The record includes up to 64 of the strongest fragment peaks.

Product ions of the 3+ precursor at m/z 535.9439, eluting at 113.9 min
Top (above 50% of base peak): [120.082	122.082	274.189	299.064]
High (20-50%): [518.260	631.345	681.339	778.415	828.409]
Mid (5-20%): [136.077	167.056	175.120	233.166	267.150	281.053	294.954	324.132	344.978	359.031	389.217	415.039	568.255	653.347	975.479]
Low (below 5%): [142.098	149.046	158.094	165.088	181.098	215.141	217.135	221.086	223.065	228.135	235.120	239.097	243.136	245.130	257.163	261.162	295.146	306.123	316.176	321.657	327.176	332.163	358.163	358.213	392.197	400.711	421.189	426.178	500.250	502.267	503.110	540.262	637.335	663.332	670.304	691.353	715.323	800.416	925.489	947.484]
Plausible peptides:
1) ADHPFIFFIEDVR - high
Molecular formula: C77H108N18O20
Explained intensity: 67%
Protein match: Serine protease inhibitor, putative (IscW_ISCW005088, B7PH24)
Residues: 678-690
Measured neutral mass: 1604.810 Da
Fragment ions:
120.082: imm(F)
158.094: y1-NH3
175.120: y1
215.141: IE-CO internal
217.135: PF-CO internal
233.166: FI-CO internal
235.120: HP internal
243.136: IE internal
245.130: PF internal
257.163: y2-NH3
261.162: FI internal
267.150: FF-CO internal
274.189: y2
295.146: FF internal
306.123: b3-H2O
316.176: y5^2+
324.132: b3
358.163: IED internal
358.213: PFI internal
389.217: y3
421.189: b4
500.250: y4-H2O
518.260: y4
540.262: a5
568.255: b5
631.345: y5
653.347: a6
663.332: b6-H2O
681.339: b6
778.415: y6
800.416: a7
828.409: b7
925.489: y7
947.484: a8
975.479: b8

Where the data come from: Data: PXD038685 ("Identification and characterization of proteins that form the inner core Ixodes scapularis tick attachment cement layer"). Species listed for the study: Ixodes scapularis and Oryctolagus cuniculus. The study identifies proteins forming the inner core layer of Ixodes scapularis attachment cement, aiming to find targets whose disruption would prevent tick feeding. Cement was isolated by laser-capture microdissection from cryosections of rabbit skin biopsies at sites where adult female ticks had been attached for 6 h or 24 h, and proteins were identified by LC-MS/MS, with unfed tick mouthparts used for comparison. Sample details: extract: urea protein extract, trypsin digest. Digestion protease: trypsin. Spectra from Q Exactive HF.